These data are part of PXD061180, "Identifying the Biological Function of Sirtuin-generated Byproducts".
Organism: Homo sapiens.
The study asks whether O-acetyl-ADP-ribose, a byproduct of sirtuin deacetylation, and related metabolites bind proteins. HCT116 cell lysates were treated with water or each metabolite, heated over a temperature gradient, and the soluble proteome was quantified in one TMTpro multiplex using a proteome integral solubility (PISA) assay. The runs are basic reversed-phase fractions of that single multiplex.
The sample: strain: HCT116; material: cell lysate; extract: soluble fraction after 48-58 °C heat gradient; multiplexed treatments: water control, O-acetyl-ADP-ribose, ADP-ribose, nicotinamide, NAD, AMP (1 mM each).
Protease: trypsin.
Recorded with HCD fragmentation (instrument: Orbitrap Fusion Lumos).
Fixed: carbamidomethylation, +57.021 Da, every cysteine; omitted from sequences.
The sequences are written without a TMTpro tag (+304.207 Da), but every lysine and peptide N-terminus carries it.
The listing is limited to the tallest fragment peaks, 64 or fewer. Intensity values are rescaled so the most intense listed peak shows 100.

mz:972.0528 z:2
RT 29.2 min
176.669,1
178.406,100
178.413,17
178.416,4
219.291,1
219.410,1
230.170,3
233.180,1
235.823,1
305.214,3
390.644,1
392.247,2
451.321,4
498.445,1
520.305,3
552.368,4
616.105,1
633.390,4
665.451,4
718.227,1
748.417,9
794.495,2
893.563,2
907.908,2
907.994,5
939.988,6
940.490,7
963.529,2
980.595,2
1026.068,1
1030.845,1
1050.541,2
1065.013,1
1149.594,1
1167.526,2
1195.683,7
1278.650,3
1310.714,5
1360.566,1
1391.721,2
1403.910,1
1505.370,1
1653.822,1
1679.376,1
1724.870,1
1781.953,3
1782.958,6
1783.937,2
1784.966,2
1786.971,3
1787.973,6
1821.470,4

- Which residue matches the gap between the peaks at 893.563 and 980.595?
  The two peaks differ by 87.032; this matches serine (S), residue mass 87.032.

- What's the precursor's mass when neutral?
  1942.091 Da, where the mass equals 2 times (m/z − 1.00728).

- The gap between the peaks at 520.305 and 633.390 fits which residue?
  Gap of 113.085 observed, consistent with residue mass 113.084 for leucine or isoleucine (L/I).

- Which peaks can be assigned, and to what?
  305.214 is whole tag | 392.247 is b1 | 451.321 is y1 | 520.305 is b2 | 552.368 is y2 | 633.390 is b3 | 665.451 is y3 | 748.417 is b4 | 794.495 is y4 | 893.563 is y5 | 980.595 is y6 | 1050.541 is b7 | 1195.683 is y8 | 1278.650 is b9 | 1310.714 is y9

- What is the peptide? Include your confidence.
  SQLN(deam)SQSVEITK
Probability correct: 99%
Next best: none found